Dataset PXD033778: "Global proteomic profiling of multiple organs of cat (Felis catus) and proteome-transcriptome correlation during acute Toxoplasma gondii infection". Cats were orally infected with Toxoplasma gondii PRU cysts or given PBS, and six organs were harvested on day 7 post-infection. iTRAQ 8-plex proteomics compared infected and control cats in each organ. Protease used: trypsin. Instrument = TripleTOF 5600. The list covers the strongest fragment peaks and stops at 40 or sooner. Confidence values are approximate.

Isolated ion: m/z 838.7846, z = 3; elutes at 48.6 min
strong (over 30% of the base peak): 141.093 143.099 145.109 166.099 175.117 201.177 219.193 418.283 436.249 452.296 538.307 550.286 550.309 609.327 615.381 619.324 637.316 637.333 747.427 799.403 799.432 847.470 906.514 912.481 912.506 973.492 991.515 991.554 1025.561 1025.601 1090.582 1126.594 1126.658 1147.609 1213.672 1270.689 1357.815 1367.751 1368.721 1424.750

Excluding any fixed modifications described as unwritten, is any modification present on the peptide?
Reportable modification: yes; an iTRAQ 8-plex tag on the N-terminus.

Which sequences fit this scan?
1) [iTRAQ8plex]-MNSPLSGVGPGSTLLFNTYVR (0.99)

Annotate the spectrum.
175.117: y(1) | 436.249: b(1) | 538.307: y(4) | 550.286: b(2) | 609.327: a(3) | 619.324: b(3)-H2O | 637.333: b(3) | 799.403: y(6) | 847.470: b(5) | 912.481: y(7) | 973.492: b(7)-H2O | 991.515: b(7) | 1025.561: y(8) | 1090.582: b(8) | 1147.609: b(9) | 1213.672: y(10) | 1270.689: y(11) | 1367.751: y(12) | 1424.750: y(13)

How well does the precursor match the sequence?
The computed m/z is 838.7824; the error is therefore +2.6 ppm.

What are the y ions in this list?
y1, y4, y6, y7, y8, y10, y11, y12 and y13.